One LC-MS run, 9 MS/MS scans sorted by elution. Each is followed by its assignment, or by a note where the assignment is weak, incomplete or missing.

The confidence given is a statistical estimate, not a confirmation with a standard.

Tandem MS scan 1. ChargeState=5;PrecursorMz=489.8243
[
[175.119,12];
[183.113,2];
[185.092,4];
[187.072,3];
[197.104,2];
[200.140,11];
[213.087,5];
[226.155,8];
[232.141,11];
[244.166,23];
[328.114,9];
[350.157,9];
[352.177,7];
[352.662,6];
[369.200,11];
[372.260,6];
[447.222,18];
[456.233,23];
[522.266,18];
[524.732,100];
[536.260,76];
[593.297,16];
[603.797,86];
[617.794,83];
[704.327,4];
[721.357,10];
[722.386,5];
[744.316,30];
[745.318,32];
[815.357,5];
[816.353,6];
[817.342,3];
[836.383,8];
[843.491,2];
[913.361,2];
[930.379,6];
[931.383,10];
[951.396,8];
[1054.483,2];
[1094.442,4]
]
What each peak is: y1 (175.12), y2 (232.14), y3 (369.20), y4 (456.23), y5 (593.30), y6 (721.36), y7 (836.38), y8 (951.40), y9^2+ (524.73), y9^3+ (350.16), b9^2+ (536.26), b10^2+ (617.79), y3-NH3 (352.18), y6-NH3 (704.33), y6-NH3^2+ (352.66), b9-NH3 (1054.48), int PD-CO (185.09), int PD (213.09), int PDD (328.11)
Plausible peptides:
* TRVEERDGQYYPDDQHSHGR (0.99)
Residues whose order the peaks leave open: T1-Q9
Likely co-fragmented peptide: LRDEDDADYKPK, 3+, precursor 488.90. Ions: y2 (244.17), y3 (372.26), b6 (744.32), b7 (815.36), b8 (930.38)

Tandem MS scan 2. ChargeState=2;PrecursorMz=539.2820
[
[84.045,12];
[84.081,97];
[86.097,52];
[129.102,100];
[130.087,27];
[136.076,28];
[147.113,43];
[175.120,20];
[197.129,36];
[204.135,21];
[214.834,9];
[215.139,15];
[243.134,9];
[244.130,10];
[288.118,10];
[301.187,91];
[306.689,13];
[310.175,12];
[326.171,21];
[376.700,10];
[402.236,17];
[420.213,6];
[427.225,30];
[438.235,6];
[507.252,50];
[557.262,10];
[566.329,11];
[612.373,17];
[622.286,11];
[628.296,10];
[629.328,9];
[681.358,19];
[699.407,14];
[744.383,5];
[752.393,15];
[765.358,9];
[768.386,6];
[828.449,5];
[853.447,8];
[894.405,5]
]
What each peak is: y1 (147.11), y2 (310.18), y3 (438.24), y4 (566.33), y5 (681.36), y6 (752.39), y6^2+ (376.70), y7 (853.45), y7^2+ (427.23), b3 (326.17), b7 (768.39), y1-H2O (129.10), y1-NH3 (130.09), a1 (84.05), a2 (197.13), int TAD (288.12), K-NH3 immonium (84.08), L/I immonium (86.10), Y immonium (136.08)
Plausible peptides:
* (pyro)-QITADKQYK (0.99)
Residues whose order the peaks leave open: Q1-I2
Likely co-fragmented peptide: KDSSKELESPLTPGK, 3+, precursor 539.29. Ions: y2 (204.14), b2 (244.13), y3 (301.19), y4 (402.24), y6 (612.37), y7 (699.41), y8 (828.45)

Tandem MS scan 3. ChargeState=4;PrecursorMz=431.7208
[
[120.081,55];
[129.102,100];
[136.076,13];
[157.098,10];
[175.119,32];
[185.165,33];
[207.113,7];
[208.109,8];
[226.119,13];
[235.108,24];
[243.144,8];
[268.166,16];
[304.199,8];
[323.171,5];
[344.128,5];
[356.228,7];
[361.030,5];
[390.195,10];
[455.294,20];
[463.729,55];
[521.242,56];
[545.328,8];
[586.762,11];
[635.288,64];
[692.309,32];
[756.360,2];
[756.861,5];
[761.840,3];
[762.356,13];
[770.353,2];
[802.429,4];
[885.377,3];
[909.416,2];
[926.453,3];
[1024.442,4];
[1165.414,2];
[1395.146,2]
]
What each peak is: y1 (175.12), y6^2+ (390.20), y7 (926.45), y7^2+ (463.73), y8^2+ (521.24), y9^2+ (586.76), y10^2+ (635.29), y11^2+ (692.31), y12^2+ (756.36), b4 (455.29), y6-NH3 (762.36), y7-NH3 (909.42), y8-NH3 (1024.44), b5-NH3^2+ (268.17), a2 (185.17), int FS-CO (207.11), int FS (235.11), int KN (243.14), int PMD (344.13), int IKN (356.23), F immonium (120.08)
Plausible peptides:
* VIKNPMDFSTMRER (0.99)
Residues whose order the peaks leave open: V1-I2, S9-E13

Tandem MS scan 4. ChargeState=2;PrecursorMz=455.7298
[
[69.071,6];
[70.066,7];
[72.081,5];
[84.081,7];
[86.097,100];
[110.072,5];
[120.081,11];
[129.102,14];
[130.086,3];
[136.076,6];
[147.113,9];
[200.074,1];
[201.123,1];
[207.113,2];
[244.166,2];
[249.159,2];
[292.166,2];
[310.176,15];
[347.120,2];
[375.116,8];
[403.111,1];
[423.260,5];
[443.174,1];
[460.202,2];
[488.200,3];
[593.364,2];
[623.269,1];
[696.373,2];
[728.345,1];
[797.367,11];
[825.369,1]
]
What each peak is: y1 (147.11), y3 (423.26), b4 (488.20), y1-H2O (129.10), y1-NH3 (130.09), a4 (460.20), K-NH3 immonium (84.08), L/I immonium (86.10), Y immonium (136.08)
Plausible peptides:
* KDEDYLK (0.50)
* KDEDLYK (0.10)
The order of two neighbouring residues is in doubt.

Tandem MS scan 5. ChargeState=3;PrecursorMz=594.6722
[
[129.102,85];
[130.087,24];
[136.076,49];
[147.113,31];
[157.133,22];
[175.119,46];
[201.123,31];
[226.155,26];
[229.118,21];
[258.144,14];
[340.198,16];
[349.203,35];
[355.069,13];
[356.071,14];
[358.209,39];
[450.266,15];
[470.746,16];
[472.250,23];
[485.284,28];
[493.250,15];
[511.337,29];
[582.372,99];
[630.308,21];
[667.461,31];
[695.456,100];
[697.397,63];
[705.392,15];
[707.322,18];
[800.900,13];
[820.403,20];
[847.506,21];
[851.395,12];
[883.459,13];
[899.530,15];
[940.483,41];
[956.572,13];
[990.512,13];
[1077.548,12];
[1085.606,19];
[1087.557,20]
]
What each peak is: y1 (147.11), y4 (358.21), y5 (472.25), y7 (697.40), y7^2+ (349.20), y9 (883.46), y10 (940.48), y10^2+ (470.75), y11 (1087.56), b5 (511.34), b6 (582.37), b7 (695.46), b10 (956.57), b11 (1085.61), y1-H2O (129.10), y1-NH3 (130.09), y4-H2O (340.20), a7 (667.46), int PK (226.16)
Plausible peptides:
* RGLALALFGGEPKNPGGK (0.99)
Residues whose order the peaks leave open: R1-L5, P12-K13, P15-G17

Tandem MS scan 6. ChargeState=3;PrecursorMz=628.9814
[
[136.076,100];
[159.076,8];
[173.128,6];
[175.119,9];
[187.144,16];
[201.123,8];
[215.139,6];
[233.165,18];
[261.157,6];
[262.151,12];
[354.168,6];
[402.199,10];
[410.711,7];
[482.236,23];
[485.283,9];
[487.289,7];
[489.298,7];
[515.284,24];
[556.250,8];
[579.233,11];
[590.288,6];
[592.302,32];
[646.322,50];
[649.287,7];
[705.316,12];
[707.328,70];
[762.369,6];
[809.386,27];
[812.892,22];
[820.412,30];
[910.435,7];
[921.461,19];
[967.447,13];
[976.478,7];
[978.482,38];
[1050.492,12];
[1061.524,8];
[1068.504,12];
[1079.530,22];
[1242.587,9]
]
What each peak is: y1 (175.12), y2 (262.15), y10^2+ (556.25), y12^2+ (649.29), y14^2+ (762.37), y15^2+ (812.89), b2 (261.16), a2 (233.17)
Plausible peptides:
* FITLLADTSDSRSSESR (0.90)
Residues whose order the peaks leave open: F1-I2, A6-D7, T8-E15
Likely co-fragmented peptide: KGTDIMYTGTLDCWRK, 3+, precursor 629.97. Ions: b4 (402.20), b5 (515.28), y4 (592.30), b6 (646.32), y5 (707.33), b7 (809.39), y6 (820.41), b8 (910.44), y7 (921.46), y8 (978.48), b10 (1068.50), y9 (1079.53), y10 (1242.59)

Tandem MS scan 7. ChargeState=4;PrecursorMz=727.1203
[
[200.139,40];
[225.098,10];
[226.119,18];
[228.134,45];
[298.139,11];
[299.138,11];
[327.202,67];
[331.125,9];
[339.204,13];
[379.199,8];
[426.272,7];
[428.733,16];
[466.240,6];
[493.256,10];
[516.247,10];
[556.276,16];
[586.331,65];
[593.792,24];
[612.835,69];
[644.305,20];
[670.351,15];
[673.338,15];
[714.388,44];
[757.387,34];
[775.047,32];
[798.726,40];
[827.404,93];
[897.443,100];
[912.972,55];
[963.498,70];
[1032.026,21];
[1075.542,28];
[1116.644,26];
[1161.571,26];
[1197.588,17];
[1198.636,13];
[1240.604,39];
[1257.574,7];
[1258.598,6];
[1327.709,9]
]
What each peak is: y4 (466.24), y10^2+ (612.84), y11^2+ (670.35), y16^2+ (912.97), y17^2+ (963.50), y18^2+ (1032.03), y19^2+ (1075.54), y21^2+ (1161.57), y23^2+ (1240.60), y23^3+ (827.40), b3 (327.20), b4 (426.27), int VQ-CO (200.14), int SH (225.10), int VQ (228.13), int SAGD (331.13)
Plausible peptides:
* VVQVSAGDSHTAALTEDGRVFLWGSFR (0.90)
Residues whose order the peaks leave open: V1-Q3, S5-A6, G7-D8, A12-E16, G18-W23, G24-R27

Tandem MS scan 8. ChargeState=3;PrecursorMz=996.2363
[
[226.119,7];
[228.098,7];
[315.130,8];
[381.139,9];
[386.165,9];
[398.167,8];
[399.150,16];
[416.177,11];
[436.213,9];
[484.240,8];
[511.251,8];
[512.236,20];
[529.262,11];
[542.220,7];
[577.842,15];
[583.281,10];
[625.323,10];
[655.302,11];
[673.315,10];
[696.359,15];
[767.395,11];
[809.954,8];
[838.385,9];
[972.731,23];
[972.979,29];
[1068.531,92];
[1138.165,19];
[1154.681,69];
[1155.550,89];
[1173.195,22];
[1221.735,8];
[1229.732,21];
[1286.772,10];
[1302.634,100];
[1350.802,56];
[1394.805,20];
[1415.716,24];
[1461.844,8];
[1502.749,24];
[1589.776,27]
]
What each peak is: y10 (1154.68), y10^2+ (577.84), y12 (1350.80), y21^2+ (1173.20), y22^2+ (1229.73), b4 (416.18), b5 (529.26), y13-NH3 (1461.84), b4-H2O (398.17), b4-NH3 (399.15), b5-H2O (511.25), b5-NH3 (512.24), b6-NH3 (625.32), b7-NH3 (696.36), b8-NH3 (767.40), b15-H2O^2+ (809.95)
Plausible peptides:
* QASEILAAQNLLQKQPVPLEQVEALKK (0.60)

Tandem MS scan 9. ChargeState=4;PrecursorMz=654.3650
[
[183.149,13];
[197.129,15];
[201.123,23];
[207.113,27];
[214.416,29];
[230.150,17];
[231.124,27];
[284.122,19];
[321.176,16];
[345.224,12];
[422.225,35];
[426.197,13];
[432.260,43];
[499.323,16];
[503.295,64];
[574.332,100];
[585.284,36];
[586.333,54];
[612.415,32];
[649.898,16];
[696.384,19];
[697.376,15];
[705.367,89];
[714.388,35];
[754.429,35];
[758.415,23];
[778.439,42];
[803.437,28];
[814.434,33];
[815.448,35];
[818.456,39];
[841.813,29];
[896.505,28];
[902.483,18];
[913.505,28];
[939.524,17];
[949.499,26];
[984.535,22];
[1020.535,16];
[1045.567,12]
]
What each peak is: y3 (345.22), y4 (432.26), y5 (503.30), y6 (574.33), y7 (705.37), y8 (818.46), y9 (949.50), y10 (1020.54), b5 (499.32), b6 (612.42)
Plausible peptides:
* LKGTVLPVATIQNASTAMLMAASVAR (0.90)
Residues whose order the peaks leave open: L1-V5, P7-T16, V24-R26

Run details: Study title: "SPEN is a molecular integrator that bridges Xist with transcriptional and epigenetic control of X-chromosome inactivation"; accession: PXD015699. The sample analysed here came from Mus musculus. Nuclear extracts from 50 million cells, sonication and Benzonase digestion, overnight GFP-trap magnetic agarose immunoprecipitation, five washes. Protease: trypsin. Mass spectrometer Q Exactive HF-X, fragmentation HCD.